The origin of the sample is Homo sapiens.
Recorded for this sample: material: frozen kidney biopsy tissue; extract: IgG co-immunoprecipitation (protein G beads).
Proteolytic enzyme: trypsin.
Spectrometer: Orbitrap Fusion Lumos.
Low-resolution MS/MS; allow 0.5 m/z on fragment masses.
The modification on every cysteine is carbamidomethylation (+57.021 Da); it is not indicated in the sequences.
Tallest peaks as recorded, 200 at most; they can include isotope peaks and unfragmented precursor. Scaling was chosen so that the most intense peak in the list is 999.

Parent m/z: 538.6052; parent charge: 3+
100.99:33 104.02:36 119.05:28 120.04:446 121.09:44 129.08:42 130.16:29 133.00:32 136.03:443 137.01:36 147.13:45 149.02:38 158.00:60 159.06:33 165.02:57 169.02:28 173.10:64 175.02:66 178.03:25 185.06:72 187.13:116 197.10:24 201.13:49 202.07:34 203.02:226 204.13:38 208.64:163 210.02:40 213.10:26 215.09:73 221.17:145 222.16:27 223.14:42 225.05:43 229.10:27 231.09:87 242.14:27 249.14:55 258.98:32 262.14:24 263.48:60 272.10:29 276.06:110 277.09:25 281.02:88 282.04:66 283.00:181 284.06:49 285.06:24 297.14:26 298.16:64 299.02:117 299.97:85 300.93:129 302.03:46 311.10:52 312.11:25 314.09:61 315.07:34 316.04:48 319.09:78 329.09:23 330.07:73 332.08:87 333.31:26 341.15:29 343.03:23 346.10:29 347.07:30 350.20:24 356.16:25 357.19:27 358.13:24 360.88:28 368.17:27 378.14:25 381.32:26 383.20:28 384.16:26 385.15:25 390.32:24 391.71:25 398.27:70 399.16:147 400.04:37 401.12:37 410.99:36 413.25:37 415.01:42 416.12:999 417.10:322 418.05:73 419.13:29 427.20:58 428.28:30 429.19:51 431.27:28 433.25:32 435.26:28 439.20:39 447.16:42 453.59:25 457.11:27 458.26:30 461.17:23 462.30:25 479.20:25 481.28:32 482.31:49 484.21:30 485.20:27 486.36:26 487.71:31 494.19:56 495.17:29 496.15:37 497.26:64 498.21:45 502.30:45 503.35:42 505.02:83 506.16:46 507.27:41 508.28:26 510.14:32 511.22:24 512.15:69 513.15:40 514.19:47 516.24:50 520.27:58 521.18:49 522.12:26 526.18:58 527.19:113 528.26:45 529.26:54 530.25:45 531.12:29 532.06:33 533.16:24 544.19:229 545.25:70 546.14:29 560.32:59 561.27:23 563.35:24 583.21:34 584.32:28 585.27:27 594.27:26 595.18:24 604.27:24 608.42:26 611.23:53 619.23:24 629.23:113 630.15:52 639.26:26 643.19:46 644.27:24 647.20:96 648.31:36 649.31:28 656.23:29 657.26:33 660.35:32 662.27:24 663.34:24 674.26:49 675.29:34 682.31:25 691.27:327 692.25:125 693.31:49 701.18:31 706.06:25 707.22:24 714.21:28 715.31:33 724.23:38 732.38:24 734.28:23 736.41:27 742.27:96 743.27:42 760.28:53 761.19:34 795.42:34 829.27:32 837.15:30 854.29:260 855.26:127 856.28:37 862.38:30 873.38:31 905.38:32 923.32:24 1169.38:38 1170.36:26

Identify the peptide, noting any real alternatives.
MVTLDSIYFQPGSR (99%)

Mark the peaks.
175.02 y1+; 262.14 y2+; 319.09 y3+; 416.12 y4+; 208.64 y4++; 544.19 y5+; 691.27 y6+; 854.29 y7+; 231.09 b2+; 332.08 b3+; 647.20 b6+; 760.28 b7+; 399.16 y4-NH3+; 629.23 b6-H2O+; 203.02 a2+; 742.27 b7-H2O+ or y13++; 120.04 imm F; 136.03 imm Y; 400.04 y4-NH3+ 13C; 417.10 y4+ 13C; 545.25 y5+ 13C; 630.15 b6-H2O+ 13C; 855.26 y7+ 13C

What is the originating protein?
FRAS1-related extracellular matrix protein 2 (FREM2, Q5SZK8), residues 2464 to 2477.

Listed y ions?
y1, y2, y3, y4, y5, y6 and y7.

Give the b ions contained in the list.
b2, b3, b6 and b7.